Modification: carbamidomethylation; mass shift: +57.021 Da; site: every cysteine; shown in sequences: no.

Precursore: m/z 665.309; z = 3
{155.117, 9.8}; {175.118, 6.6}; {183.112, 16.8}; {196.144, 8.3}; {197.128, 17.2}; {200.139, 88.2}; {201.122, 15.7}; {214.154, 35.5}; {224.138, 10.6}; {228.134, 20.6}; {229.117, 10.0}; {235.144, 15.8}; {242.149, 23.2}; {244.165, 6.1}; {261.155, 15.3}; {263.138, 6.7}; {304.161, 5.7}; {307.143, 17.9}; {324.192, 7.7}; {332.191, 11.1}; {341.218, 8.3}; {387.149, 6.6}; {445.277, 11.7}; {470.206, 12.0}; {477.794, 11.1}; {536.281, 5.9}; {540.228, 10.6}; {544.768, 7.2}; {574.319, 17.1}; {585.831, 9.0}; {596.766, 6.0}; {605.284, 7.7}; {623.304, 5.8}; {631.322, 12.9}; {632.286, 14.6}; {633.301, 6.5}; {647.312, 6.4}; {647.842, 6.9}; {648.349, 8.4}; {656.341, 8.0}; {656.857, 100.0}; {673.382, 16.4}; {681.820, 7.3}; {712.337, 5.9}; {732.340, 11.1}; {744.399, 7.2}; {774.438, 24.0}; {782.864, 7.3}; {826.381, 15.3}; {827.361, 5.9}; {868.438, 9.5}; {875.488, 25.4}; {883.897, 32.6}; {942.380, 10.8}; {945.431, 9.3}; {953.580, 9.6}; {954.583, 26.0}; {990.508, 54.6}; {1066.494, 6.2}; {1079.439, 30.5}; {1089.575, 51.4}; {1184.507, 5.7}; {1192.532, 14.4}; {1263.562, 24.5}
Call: NLDSTTVAIHDDEIYCK - 0.99
Modified residues: only the fixed ones | Formula: C84H132N22O32S | Cleavages seen: 13 of 16 | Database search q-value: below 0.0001 | Measured neutral mass: 1992.905 Da
Peak identities: y2 at 307.143; y3 at 470.206; y5 at 712.337; y6 at 827.361; y7 at 942.380; y8 at 1079.439; y8++ at 540.228; y9 at 1192.532; y9++ at 596.766; y10 at 1263.562; y11++ at 681.820; y12++ at 732.340; y13++ at 782.864; y14++ at 826.381; y15++ at 883.897; b2 at 228.134; b6 at 632.286; a2 at 200.139

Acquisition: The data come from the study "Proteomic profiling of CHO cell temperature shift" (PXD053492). Source organism: Cricetulus griseus. Digestion protease: trypsin. Spectra from Orbitrap Eclipse, fragmentation method HCD.